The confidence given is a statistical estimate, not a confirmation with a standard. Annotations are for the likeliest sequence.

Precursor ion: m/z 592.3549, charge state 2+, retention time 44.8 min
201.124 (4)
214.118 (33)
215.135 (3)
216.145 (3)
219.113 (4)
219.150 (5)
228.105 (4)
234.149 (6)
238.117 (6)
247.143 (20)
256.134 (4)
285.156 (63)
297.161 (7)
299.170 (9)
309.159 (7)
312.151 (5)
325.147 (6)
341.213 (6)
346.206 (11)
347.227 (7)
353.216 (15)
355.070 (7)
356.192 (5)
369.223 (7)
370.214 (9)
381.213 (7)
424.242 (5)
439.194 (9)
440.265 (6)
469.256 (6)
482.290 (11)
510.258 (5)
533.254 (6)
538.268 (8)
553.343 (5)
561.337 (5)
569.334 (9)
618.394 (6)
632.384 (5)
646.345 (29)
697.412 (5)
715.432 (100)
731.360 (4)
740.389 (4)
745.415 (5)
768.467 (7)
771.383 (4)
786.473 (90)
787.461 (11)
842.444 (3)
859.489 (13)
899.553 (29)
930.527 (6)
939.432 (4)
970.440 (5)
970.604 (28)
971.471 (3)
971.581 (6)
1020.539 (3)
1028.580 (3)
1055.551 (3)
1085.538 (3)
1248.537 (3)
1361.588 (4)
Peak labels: 201.124: int. IS, 214.118: b2, 234.149: y2, 285.156: b3, 299.170: int. NAI, 347.227: y3, 353.216: int. AIAP, 381.213: b4-NH3, 569.334: int. PGTIIS, 618.394: y6, 697.412: y7-H2O, 715.432: y7, 768.467: y8-H2O, 786.473: y8, 899.553: y9, 970.604: y10
Sequences that fit:
1. VNAIAPGTIISK, 99%
Modified residues: none
Molecular formula: C53H94N14O16
Theoretical neutral mass: 1182.6972 Da
Backbone bonds with an ion: 7 of 11
Precursor neutral mass: 1182.695 Da
Order taken from the database: V1-N2, G7-I9, S11-K12

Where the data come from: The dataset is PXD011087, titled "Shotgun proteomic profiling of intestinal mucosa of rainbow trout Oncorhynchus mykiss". The sample was sourced from Oncorhynchus mykiss. Sample details: material: posterior intestinal mucosa; treatment: Yersinia ruckeri biotype 2 (A7959-11) bath exposure; time: 3 days post exposure; extract: FASP tryptic digest. The peptides come from proteins digested with trypsin. Mass spectrometer used: TripleTOF 5600.